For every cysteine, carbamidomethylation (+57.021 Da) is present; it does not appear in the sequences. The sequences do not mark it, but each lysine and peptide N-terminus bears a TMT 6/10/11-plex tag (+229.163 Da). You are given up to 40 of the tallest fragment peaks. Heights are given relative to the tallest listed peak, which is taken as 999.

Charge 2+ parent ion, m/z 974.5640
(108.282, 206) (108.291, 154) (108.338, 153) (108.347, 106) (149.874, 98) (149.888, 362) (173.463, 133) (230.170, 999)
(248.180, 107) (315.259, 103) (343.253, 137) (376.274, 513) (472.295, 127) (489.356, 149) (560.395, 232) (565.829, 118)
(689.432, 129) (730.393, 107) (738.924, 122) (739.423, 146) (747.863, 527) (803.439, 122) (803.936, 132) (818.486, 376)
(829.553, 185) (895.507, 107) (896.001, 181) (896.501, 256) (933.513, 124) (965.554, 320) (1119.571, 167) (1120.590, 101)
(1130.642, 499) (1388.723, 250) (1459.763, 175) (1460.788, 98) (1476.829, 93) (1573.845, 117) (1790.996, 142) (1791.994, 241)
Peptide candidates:
- LEKGEDEEALK	confident, 99%
Chemical formula: C77[13C]12H149N16[15N]3O28 | Calculated monoisotopic mass: 1947.1133 Da | Matched intensity: 63% | Bonds covered: 9 of 10 | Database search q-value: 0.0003 | Order not fixed by the main ion series: G4-E5
Identified fragments:
230.170,whole tag
376.274,y1
1130.642,b6
818.486,y5
965.554,p-H2O 2+
1388.723,b8
560.395,y3
829.553,b3
1459.763,b9
1119.571,y8
489.356,y2
739.423,y9 2+ iso1
343.253,b1
803.936,y10 2+ iso1
689.432,y4
472.295,b2
933.513,y6
738.924,y9 2+
803.439,y10 2+
565.829,b6 2+
730.393,b9 2+
315.259,a1
1476.829,y9

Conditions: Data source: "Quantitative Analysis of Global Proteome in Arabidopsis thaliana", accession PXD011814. Biological source: Arabidopsis thaliana. Sample conditions: material: seedling. enzyme=trypsin. Instrument and fragmentation method: Q Exactive, HCD.